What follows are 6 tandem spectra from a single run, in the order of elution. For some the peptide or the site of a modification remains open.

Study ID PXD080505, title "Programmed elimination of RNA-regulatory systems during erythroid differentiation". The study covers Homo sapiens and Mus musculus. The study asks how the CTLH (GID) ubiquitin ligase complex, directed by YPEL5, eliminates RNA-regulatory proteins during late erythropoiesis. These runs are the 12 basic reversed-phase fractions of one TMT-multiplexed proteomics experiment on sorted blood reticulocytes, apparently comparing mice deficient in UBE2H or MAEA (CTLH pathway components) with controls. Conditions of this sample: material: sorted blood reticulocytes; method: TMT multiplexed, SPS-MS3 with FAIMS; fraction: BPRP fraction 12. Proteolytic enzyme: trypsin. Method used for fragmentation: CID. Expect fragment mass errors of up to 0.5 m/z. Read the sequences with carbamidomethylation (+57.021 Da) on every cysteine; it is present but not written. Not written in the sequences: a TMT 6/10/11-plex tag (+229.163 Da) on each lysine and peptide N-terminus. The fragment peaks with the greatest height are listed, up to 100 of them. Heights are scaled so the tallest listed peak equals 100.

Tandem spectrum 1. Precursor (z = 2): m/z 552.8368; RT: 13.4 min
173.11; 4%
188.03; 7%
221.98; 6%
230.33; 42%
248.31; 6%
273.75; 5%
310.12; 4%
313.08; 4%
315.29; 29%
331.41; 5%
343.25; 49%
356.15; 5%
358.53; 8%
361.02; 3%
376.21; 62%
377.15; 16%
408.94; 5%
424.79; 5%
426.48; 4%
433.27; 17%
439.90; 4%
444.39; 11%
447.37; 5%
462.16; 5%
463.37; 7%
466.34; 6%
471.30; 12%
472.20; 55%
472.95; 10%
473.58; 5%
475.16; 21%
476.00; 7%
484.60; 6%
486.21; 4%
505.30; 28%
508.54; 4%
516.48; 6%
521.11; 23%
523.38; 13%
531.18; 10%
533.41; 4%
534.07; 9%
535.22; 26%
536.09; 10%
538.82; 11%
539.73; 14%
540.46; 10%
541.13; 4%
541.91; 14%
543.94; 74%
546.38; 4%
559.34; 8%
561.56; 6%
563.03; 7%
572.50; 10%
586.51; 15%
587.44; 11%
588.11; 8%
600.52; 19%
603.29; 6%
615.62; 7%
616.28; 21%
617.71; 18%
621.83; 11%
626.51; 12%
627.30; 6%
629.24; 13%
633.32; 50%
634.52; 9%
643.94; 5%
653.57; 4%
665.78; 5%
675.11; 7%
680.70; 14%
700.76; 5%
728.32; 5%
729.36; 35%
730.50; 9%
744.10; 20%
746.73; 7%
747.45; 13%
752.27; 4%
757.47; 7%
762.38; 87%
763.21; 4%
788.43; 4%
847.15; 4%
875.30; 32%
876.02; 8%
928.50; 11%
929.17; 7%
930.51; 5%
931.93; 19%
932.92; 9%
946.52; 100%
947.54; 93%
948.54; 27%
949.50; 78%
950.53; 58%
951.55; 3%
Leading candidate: unknown

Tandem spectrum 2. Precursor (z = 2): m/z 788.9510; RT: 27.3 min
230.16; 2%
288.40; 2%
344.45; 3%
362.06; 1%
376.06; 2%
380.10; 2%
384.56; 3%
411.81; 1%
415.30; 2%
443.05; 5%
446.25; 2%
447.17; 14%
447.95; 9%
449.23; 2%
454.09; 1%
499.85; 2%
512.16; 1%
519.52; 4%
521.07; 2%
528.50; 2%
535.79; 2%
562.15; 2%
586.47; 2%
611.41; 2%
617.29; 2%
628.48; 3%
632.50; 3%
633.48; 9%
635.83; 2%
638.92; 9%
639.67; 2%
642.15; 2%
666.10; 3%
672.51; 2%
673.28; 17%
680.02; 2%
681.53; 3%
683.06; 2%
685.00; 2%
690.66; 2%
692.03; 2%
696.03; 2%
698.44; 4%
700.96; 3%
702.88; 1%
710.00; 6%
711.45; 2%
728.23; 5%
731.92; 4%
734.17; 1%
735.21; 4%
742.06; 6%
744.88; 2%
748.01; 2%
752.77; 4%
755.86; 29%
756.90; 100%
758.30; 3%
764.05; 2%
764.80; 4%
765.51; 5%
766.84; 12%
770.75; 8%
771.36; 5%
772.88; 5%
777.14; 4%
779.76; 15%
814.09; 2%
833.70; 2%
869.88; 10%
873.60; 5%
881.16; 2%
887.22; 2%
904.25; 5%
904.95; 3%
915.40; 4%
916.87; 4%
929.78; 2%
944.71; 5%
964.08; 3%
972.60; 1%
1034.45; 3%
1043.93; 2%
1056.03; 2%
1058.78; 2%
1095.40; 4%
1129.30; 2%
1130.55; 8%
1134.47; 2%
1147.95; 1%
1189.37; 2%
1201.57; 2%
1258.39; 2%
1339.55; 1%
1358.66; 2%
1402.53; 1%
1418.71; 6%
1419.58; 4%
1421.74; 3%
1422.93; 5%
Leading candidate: unknown

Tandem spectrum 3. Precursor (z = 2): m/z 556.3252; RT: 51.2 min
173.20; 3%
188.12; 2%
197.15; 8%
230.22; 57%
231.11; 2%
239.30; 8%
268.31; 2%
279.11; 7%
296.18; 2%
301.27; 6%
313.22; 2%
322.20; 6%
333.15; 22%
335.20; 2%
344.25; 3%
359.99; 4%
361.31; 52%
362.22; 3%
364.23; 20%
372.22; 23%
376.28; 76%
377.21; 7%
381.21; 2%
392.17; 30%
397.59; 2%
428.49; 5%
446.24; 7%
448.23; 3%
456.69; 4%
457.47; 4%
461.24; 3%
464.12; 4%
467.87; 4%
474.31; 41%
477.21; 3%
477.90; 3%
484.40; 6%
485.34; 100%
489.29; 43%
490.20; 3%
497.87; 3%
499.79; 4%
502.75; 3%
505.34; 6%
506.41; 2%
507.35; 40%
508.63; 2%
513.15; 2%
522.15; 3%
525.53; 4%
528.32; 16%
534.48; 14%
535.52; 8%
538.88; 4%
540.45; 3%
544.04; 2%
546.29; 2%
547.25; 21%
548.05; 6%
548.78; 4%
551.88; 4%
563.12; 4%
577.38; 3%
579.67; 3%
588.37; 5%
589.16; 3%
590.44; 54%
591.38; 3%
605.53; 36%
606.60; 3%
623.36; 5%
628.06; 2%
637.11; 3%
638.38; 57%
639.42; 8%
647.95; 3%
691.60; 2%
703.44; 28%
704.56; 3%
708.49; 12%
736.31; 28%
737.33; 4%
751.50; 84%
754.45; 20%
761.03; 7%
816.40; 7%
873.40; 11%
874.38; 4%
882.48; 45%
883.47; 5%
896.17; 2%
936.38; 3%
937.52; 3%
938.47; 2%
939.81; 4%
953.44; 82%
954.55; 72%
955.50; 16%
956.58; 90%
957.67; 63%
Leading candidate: not identified

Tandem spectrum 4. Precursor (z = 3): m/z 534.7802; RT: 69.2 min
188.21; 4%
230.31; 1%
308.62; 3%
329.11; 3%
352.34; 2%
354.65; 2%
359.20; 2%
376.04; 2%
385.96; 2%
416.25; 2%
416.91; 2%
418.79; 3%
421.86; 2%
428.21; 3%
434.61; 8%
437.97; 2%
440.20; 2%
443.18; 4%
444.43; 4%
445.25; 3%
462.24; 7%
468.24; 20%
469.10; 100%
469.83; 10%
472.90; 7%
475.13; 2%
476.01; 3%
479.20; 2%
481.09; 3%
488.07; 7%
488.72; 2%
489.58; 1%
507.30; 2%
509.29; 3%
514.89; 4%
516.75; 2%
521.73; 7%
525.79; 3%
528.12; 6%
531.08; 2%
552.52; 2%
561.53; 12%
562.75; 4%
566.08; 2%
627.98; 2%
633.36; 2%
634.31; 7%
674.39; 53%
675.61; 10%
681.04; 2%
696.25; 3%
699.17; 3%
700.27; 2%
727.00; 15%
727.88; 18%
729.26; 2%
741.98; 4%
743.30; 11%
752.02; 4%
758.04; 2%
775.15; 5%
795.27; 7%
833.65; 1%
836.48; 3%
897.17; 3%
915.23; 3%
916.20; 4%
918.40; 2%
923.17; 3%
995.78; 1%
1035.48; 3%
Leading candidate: unknown

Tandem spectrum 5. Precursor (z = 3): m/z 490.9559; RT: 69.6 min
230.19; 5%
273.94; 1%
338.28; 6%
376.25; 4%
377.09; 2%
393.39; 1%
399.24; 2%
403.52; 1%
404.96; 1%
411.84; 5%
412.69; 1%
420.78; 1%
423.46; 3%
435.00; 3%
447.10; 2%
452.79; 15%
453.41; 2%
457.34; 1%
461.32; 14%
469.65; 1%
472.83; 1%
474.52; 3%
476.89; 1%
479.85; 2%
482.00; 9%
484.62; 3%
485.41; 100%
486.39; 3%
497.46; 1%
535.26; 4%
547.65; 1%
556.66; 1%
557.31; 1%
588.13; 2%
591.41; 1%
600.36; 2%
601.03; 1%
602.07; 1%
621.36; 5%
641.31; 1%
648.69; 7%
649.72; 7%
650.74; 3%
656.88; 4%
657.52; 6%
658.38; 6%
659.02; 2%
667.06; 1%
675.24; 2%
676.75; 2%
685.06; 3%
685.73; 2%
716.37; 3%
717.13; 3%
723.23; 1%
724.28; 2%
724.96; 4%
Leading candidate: none found

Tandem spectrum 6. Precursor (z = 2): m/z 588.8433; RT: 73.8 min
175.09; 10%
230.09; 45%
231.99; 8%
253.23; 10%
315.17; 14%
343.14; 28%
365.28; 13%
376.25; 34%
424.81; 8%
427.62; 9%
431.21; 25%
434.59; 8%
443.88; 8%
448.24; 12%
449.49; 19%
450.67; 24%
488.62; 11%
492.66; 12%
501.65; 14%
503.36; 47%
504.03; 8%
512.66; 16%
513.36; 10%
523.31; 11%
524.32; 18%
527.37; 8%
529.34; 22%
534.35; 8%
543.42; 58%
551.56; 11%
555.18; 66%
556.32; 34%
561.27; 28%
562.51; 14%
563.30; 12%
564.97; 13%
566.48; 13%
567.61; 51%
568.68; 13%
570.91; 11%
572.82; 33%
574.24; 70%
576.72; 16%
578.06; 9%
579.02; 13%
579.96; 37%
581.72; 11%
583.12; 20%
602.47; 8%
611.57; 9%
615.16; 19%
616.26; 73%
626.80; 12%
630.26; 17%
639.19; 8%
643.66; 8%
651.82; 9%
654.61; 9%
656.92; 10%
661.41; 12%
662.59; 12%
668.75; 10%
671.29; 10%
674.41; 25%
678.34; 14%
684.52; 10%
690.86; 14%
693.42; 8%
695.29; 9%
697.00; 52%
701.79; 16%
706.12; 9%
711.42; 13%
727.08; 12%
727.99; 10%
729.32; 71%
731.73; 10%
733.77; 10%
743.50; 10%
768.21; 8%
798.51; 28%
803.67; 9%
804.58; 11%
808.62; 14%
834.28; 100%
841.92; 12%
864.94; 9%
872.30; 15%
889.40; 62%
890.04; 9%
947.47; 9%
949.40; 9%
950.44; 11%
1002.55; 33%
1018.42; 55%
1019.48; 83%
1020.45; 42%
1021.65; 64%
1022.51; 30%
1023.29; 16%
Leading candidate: LCLLCLR
Assignment confidence: possible
Next best: ICLLCIR [possible]
Annotated peaks for the leading candidate:
- 175.09: y1
- 315.17: a1
- 343.14: b1
- 448.24: y3
- 561.27: y4
- 579.96: parent-H2O²⁺
- 616.26: b3
- 674.41: y5
- 729.32: b4
- 834.28: y6
- 889.40: b5
- 1002.55: b6